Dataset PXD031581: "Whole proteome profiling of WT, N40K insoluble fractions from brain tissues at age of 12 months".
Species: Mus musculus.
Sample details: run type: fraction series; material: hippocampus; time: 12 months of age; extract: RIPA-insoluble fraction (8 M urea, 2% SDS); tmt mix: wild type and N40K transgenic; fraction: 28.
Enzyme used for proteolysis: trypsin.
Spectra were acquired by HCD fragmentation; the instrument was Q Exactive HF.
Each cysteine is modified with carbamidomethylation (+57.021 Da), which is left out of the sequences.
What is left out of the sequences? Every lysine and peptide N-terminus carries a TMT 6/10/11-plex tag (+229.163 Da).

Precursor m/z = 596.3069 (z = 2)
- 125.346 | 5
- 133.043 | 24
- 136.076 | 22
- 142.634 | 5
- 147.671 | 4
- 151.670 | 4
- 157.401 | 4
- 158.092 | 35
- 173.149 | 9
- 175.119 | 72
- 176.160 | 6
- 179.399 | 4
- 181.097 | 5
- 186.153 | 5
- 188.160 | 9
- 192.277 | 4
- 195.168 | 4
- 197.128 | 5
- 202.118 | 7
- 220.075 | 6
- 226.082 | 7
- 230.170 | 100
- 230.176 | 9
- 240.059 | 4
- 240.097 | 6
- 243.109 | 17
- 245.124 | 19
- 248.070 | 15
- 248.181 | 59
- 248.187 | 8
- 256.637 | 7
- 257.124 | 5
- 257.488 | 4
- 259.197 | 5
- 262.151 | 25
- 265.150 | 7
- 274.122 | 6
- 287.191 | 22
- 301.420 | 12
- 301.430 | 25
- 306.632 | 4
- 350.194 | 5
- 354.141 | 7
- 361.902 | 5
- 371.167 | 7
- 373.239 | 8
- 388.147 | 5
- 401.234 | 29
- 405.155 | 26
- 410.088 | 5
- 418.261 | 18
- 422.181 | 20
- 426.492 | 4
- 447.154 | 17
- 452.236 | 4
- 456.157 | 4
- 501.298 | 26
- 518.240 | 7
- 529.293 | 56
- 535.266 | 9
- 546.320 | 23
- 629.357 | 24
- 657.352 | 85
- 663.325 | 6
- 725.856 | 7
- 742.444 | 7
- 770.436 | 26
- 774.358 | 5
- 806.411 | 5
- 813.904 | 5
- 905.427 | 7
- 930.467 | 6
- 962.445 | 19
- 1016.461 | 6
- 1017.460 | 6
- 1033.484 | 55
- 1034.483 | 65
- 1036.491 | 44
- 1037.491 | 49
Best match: GNQQLCSR [very strong]
Calculated mass: 1190.6029 Da; Bonds covered: 7 of 7; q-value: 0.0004; Order not shown by the fragments: none
Interpreted peaks:
- immonium C(cam), 133.043
- y_1-NH3, 158.092
- y_1, 175.119
- tag ion, 230.170
- y_2-NH3, 245.124
- a_1, 259.197
- y_2, 262.151
- b_1, 287.191
- internal NQQ, 371.167
- a_2, 373.239
- b_2, 401.234
- y_3-NH3, 405.155
- y_3, 422.181
- a_3, 501.298
- y_4-NH3, 518.240
- b_3, 529.293
- y_4, 535.266
- a_4, 629.357
- b_4, 657.352
- y_5, 663.325
- a_5, 742.444
- b_5, 770.436
- y_6-NH3, 774.358
- y_7, 905.427
- b_6, 930.467